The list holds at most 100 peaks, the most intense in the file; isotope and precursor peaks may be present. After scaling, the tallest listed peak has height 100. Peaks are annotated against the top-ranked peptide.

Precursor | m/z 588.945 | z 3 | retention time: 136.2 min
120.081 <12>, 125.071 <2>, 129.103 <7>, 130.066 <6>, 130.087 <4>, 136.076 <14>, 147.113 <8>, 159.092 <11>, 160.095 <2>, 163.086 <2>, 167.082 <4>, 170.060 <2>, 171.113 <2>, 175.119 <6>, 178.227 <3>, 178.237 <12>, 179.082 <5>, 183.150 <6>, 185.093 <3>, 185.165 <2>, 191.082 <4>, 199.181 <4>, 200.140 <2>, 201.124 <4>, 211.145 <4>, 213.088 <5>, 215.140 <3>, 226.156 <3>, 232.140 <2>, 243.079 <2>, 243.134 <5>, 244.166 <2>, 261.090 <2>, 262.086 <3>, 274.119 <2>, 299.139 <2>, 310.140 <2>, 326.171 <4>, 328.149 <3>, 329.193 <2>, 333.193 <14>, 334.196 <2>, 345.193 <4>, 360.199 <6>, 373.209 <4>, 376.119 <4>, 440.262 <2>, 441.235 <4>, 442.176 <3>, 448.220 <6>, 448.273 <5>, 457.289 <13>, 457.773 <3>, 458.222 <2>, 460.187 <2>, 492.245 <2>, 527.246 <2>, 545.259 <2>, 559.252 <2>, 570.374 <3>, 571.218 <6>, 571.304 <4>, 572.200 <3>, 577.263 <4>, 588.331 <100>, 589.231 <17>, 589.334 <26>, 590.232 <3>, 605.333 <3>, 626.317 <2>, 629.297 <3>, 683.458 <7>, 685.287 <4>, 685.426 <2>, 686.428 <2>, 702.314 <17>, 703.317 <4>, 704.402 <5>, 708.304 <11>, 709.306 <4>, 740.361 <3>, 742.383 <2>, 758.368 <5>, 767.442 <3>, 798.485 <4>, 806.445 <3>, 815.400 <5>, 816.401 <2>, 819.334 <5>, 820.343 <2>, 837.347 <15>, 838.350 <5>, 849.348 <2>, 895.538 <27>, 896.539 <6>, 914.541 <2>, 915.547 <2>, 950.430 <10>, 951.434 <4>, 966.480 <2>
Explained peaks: 147.113 y(1)+, 333.193 y(2)+, 448.220 y(3)+, 577.263 y(4)+, 708.304 y(5)+, 837.347 y(6)+, 950.430 y(7)+, 262.086 b(2)+, 460.187 b(4)+, 702.314 b(6)+, 815.400 b(7)+, 129.103 y(1)-H2O+, 130.087 y(1)-NH3+, 559.252 y(4)-H2O+, 819.334 y(6)-H2O+, 442.176 b(4)-H2O+, 571.218 b(5)-H2O+, 310.140 internal PTE-H2O, 328.149 internal PTE, 376.119 internal MED, 441.235 internal PTEL, 159.092 imm. W, 160.095 imm. W 13C, 334.196 y(2)+ 13C, 703.317 b(6)+ 13C, 709.306 y(5)+ 13C, 816.401 b(7)+ 13C, 820.343 y(6)-H2O+ 13C, 838.350 y(6)+ 13C, 951.434 y(7)+ 13C
Rank 1: (cam)-M(ox)GPTELLIEMEDWK
Reliability: 60%
Alternative assignments: none in contention
Observed mass: 1763.813 Da

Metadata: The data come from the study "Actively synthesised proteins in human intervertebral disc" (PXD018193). Sample source (organism): Homo sapiens. The study examines newly synthesised proteins in human intervertebral disc tissue to compare young (scoliosis surgery) and aged degenerated discs. Nucleus pulposus and annulus fibrosus explants were cultured ex vivo with heavy arginine and lysine so that only newly made proteins carry the label. Recorded for this sample: material: nucleus pulposus; treatment: ex vivo explant culture with heavy arginine and lysine in hypoxia (1% oxygen); time: 7 days; medium: arginine- and lysine-free alpha-MEM with 10% dialysed FBS, Arg6 and Lys4. Peptides were produced with trypsin as the protease. Mass spectrometer: Orbitrap Fusion Lumos. Fragmentation method: HCD.